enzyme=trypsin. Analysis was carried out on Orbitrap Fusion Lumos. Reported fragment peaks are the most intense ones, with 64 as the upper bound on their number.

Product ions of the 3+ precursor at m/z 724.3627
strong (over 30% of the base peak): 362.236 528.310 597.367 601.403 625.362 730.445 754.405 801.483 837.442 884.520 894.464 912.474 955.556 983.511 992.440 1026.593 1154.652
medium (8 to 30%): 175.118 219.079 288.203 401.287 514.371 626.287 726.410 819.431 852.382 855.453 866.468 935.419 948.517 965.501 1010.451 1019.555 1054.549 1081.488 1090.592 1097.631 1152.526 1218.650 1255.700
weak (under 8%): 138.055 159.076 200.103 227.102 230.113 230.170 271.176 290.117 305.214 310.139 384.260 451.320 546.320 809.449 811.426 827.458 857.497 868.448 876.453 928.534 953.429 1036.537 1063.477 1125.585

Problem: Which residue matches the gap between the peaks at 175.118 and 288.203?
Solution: With a residue mass of 113.084, leucine or isoleucine (L/I) matches the gap of 113.085.

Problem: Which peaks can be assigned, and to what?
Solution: y1 at 175.118, y2 at 288.203, y3 at 401.287, y4 at 514.371, y5 at 601.403, y6 at 730.445, y7 at 801.483, y8 at 948.517, y9 at 1019.555, y10 at 1090.592, y12 at 1218.650, b1 at 362.236, b3 at 626.287, b5 at 852.382, b6 at 953.429, b7 at 1010.451, b8 at 1081.488, b9 at 1152.526, y2-NH3 at 271.176, y3-NH3 at 384.260, y8-CH4SO at 884.520, y9-CH4SO at 955.556, y10-CH4SO at 1026.593, y11-CH4SO at 1097.631, y12-CH4SO at 1154.652, y13-CH4SO at 1255.700, b3-H3PO4 at 528.310, b4-H3PO4 at 625.362, b5-H3PO4 at 754.405, b6-H3PO4 at 855.453, b6-H2O at 935.419, b7-H3PO4 at 912.474, b7-H2O at 992.440, b8-H3PO4 at 983.511, b8-H2O at 1063.477, b9-H3PO4 at 1054.549, b10-H3PO4 at 1125.585, internal TG at 159.076, internal GAA at 200.103, internal AM[+15.9949] at 219.079, internal PE at 227.102, internal TGA at 230.113, internal AAM[+15.9949] at 290.117, intact tag at 305.214

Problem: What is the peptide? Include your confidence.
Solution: [+304.2071]-GPS[+79.9663]PETGAAAM[+15.9949]AESIIIR
Confidence: near certain

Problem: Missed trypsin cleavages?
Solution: None.